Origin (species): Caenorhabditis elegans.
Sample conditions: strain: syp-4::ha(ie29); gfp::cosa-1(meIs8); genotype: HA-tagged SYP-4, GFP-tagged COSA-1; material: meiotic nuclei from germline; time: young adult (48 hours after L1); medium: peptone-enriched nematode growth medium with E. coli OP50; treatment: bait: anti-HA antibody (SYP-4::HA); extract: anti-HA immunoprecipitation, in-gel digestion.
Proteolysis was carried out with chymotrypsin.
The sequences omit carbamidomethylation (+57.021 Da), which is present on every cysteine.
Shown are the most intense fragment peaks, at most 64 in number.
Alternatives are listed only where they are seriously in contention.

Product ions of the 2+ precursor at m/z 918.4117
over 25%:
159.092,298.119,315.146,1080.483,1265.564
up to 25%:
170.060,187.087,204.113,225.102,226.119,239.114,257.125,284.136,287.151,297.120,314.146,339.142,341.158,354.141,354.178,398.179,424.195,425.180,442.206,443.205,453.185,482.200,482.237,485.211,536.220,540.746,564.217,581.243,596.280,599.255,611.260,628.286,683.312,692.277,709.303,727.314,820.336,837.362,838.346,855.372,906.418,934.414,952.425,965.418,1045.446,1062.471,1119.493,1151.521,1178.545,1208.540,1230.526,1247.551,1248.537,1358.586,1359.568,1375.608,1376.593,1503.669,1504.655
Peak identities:
mz,ion
284.136,y(2)
341.158,y(3)
398.179,y(4)
485.211,y(5)
599.255,y(6)
727.314,y(7)
855.372,y(8)
1080.483,y(10)
540.746,y(10)^2
1151.521,y(11)
1208.540,y(12)
1265.564,y(13)
315.146,b(2)
443.205,b(3)
628.286,b(5)
581.243,y(6)-H2O
709.303,y(7)-H2O
837.362,y(8)-H2O
838.346,y(8)-NH3
965.418,y(9)-H2O
1062.471,y(10)-H2O
1247.551,y(13)-H2O
1248.537,y(13)-NH3
1375.608,y(14)-H2O
1376.593,y(14)-NH3
1503.669,y(15)-H2O
1504.655,y(15)-NH3
298.119,b(2)-NH3
611.260,b(5)-NH3
287.151,a(2)
226.119,internal PQ
257.125,internal QQ
314.146,internal QQG
339.142,internal SGGH
354.178,internal PQQ
442.206,internal QQQG
482.237,internal PQQQ
596.280,internal PQQQN
683.312,internal PQQQNS
159.092,imm. W
Candidate: WQQQGGAPQQQNSGGHQ
Confidence: 0.99
Close rivals: n/a
PTMs: none
Molecular formula: C75H110N28O27
Calculated monoisotopic mass: 1834.8095 Da
Precursor mass error: -0.4 ppm
Bonds covered: 13 of 16
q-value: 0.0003
Protein match: Cytotoxic granule-associated RNA binding protein tiar-1 (tiar-1, Q95QV8)
Protein's organism: Caenorhabditis elegans